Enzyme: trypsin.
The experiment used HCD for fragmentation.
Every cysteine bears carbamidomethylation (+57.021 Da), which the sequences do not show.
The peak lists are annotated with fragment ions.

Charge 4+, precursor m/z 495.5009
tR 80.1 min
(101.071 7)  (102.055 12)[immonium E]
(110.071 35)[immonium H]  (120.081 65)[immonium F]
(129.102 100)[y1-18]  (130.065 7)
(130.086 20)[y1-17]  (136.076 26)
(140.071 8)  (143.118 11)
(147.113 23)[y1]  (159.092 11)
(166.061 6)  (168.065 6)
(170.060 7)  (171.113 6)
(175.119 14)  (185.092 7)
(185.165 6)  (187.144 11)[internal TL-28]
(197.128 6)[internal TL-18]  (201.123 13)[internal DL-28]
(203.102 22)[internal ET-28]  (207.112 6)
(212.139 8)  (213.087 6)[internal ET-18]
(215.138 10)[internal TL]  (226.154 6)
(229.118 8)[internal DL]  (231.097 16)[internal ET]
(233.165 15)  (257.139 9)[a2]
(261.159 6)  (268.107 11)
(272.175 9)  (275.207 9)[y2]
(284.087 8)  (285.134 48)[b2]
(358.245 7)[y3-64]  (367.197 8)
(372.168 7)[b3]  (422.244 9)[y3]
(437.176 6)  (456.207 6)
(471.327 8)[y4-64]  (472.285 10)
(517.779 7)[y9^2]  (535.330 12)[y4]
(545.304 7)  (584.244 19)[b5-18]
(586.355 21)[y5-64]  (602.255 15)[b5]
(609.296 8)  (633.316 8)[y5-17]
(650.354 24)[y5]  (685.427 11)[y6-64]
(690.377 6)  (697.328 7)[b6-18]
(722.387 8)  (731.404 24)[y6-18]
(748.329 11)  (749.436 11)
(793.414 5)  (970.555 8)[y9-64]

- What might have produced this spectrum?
  FHSETLTEGDLVDLM(ox)KK
Confidence in the match: 99%

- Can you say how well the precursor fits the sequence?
  m/z calculated: 495.5002. Resulting error: +1.4 ppm.